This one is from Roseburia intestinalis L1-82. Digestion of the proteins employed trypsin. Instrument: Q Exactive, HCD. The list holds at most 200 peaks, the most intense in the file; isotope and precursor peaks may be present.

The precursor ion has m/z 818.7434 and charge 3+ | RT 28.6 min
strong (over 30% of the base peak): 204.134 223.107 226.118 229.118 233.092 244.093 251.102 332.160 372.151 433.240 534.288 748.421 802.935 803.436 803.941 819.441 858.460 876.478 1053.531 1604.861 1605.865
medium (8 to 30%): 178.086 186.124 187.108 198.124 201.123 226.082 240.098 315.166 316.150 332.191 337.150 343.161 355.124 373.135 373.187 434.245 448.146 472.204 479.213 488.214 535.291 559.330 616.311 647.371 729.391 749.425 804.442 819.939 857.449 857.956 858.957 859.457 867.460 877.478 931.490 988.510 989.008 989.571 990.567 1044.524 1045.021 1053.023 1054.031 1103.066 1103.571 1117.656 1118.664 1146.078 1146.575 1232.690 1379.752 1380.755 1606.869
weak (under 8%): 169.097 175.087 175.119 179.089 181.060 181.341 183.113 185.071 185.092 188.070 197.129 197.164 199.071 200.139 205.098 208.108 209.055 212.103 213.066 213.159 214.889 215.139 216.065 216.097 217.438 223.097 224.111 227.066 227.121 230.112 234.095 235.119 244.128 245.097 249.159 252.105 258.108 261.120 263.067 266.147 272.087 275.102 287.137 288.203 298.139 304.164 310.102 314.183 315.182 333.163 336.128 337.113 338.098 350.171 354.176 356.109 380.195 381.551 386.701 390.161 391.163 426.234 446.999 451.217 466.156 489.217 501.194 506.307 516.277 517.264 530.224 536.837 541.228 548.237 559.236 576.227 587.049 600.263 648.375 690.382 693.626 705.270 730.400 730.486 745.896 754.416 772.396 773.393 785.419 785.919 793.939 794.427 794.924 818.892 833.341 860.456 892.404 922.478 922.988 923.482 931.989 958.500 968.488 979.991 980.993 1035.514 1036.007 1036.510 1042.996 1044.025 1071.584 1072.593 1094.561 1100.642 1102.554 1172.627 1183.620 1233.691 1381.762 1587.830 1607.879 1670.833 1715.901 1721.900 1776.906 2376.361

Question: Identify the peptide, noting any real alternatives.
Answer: YSVENEQPQFDKIQTITTQGK (99%)

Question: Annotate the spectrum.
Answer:
mz,ion
186.12,y2-H2O
187.11,y2-NH3
197.13,int. TI-H2O
198.12,int. QP-CO
201.12,int. VE-CO
204.13,y2
212.10,int. QT-H2O
215.14,int. TI
216.10,int. EN-CO
223.11,a2
224.11,a2 13C
226.08,int. EN-H2O
226.12,int. QP
227.12,int. QP 13C
229.12,int. VE
230.11,int. QT
233.09,b2-H2O
234.10,b2-H2O 13C
240.10,int. EQ-H2O
244.09,int. EN
244.13,int. DK
245.10,int. EN 13C
251.10,b2
252.11,b2 13C
258.11,int. EQ
287.14,int. TQG
298.14,int. SVE-H2O
314.18,y3-H2O
315.17,y3-NH3
315.18,y6-H2O++
316.15,int. SVE
332.16,b3-H2O
332.19,y3
333.16,b3-H2O 13C
343.16,int. VEN
350.17,b3
354.18,int. QPQ
355.12,int. ENE-H2O
372.15,int. NEQ
373.14,int. ENE
373.19,int. PQF
391.16,int. QFD
433.24,y4
434.25,y4 13C
451.22,a4
472.20,int. VENE
479.21,b4
488.21,int. PQFD
489.22,int. PQFD 13C
501.19,int. ENEQ
516.28,y5-H2O
517.26,y5-NH3
534.29,y5
535.29,y5 13C
559.33,y10++
576.23,b5-NH3
616.31,int. PQFDK
647.37,y6
648.38,y6 13C
690.38,y12++
705.27,b6-NH3
729.39,int. PQFDKI
730.40,int. PQFDKI 13C
745.90,y13-NH3++
748.42,y7
749.43,y7 13C
754.42,y13++
794.43,y14-NH3++
794.92,y14-NH3++ 13C
802.94,y14++
803.44,y14++ 13C
803.94,y14++ 13C2
804.44,y14++ 13C3
858.46,y8-H2O
859.46,y8-H2O 13C
860.46,y8-H2O 13C2
876.48,y8
877.48,y8 13C
922.48,y16-H2O++
922.99,y16-H2O++ 13C
923.48,y16-H2O++ 13C2
931.49,y16++
931.99,y16++ 13C
979.99,y17-NH3++
988.51,y17++
989.01,y17++ 13C
1044.03,y18-H2O++
1044.52,y18-NH3++
1045.02,y18-NH3++ 13C
1053.02,y18++
1102.55,y19++
1117.66,y10
1118.66,y10 13C
1146.08,y20++
1146.58,y20++ 13C
1232.69,y11
1233.69,y11 13C
1379.75,y12
1380.76,y12 13C
1381.76,y12 13C2
1587.83,y14-NH3
1604.86,y14
1605.87,y14 13C
1606.87,y14 13C2
1607.88,y14 13C3
1715.90,y15-NH3

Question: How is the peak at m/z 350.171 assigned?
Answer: m/z 350.171, ion b3, the first 3 residues (YSV), charge 1+.

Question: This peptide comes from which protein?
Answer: 6-phosphogluconolactonase (pgl_2, C7GD36), residues 221 to 241.

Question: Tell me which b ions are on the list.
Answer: b2, b3 and b4.